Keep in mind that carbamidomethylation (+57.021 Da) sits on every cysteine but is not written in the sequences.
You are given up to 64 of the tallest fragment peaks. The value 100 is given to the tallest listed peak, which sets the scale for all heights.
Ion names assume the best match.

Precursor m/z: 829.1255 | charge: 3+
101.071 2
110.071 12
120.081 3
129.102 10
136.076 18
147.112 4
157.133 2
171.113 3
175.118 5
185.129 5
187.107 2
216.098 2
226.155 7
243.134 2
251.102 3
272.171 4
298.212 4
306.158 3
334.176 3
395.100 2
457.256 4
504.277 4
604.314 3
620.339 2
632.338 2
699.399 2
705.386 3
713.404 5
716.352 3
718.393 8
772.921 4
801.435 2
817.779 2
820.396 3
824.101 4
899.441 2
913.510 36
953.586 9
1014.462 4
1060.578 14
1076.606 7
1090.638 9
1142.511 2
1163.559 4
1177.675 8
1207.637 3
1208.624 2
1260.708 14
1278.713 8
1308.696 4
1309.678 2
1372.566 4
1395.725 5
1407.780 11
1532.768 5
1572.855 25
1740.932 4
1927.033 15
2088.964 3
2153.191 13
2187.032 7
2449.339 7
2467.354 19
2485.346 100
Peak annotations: 2485.346 precursor | 913.510 y9 | 1572.855 b14 | 136.076 Y immonium | 1927.033 y18 | 1260.708 b12-H2O | 1060.578 y10 | 110.071 H immonium | 1407.780 b13-H2O | 129.102 y1-H2O | 1090.638 b10 | 953.586 b9 | 1278.713 b12 | 1177.675 b11 | 226.155 PK internal | 1076.606 y20++ | 713.404 b13++ | 1395.725 y13 | 1532.768 y14 | 185.129 AL internal | 457.256 y9++ | 1740.932 b16 | 147.112 y1 | 298.212 ALL internal | 1308.696 y12 | 504.277 y5 | 120.081 F immonium | 334.176 b3 | 171.113 b2 | 1207.637 y11 | 632.338 y6 | 101.071 Q immonium | 157.133 AL-CO internal
ID: IGYPKPALLHSTFFPALQGAQTK - very high
Formula: C118H181N29O30
Calculated mass: 2484.3529 Da
Share of listed intensity explained: 74%
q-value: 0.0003
Protein: Tryptophan--tRNA ligase, cytoplasmic (WARS1, P23381)
Position in protein: 327-349
Species: Homo sapiens
Order not shown by the fragments: I1-G2, P4-K5, P6-L9, P15-A16, G19-T22

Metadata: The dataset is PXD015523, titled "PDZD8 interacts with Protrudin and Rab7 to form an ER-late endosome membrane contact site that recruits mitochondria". The sample was prepared from Homo sapiens. DSP-crosslinked HCT116 lysates; antibody pull-down on protein G magnetic beads, on-column trypsin digestion, C18 StageTips; 50 cm PepMap column, 140 min gradient, Q Exactive Plus, data-dependent top-10 HCD; MaxQuant/Andromeda peak lists. The sample: strain: HCT116; material: cells; treatment: DSP crosslinking; extract: immunoprecipitation, on-bead tryptic digest. The peptides result from digestion with trypsin. Instrument | Q Exactive Plus. Peaks come from MaxQuant's processed lists, in which most multiply charged fragments are given as 1+.